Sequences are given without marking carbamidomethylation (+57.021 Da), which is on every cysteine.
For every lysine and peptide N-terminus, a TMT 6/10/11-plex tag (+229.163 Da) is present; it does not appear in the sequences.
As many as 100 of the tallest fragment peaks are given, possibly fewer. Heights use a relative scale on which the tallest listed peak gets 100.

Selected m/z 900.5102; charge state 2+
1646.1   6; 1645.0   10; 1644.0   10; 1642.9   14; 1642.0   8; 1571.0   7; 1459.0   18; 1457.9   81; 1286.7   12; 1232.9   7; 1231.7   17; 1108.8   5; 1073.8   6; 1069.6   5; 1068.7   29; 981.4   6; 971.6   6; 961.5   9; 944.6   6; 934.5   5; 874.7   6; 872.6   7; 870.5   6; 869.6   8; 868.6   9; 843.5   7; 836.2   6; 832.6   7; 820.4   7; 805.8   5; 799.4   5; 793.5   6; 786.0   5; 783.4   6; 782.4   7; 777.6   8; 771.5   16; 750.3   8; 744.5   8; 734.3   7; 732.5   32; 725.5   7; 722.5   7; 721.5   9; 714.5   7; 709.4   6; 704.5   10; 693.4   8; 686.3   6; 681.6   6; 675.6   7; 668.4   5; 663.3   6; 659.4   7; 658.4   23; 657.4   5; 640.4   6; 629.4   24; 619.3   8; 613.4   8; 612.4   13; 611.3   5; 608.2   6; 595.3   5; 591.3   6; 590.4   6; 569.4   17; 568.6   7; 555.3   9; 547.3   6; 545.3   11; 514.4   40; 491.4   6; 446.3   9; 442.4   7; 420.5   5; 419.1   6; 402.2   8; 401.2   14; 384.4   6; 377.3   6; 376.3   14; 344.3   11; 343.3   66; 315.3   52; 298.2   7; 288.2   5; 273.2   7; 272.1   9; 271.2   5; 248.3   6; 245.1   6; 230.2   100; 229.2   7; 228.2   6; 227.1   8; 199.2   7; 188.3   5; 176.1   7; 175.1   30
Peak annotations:
ion	m/z
y1	175.1
y2	288.2
y3	401.2
y4	514.4
y5	629.4
y6	744.5
y7	843.5
y8	971.6
y9	1068.7
y10	1231.7
y12	1457.9
b1	343.3
b3	569.4
b4	732.5
b9	1286.7
y2-17	271.2
y3-17	384.4
y5-17	612.4
b4-18	714.5
a1	315.3
a4	704.5
y9 13C	1069.6
y10 13C	1232.9
y12 13C	1459.0
Call: LPEYPQVDDLLLR - very high
Chemical formula: C80[13C]4H135N18[15N]O24; Precursor error: +1.5 ppm; Explained intensity: 44%; Backbone bonds with an ion: 11 of 12; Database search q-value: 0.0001; Organism: Homo sapiens; Order not shown by the fragments: P2-E3

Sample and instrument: Sample source (organism): Homo sapiens. Cleaved with trypsin. Fragmentation: HCD; instrument: Orbitrap Fusion. MS2 resolution: low (0.5 m/z tolerance).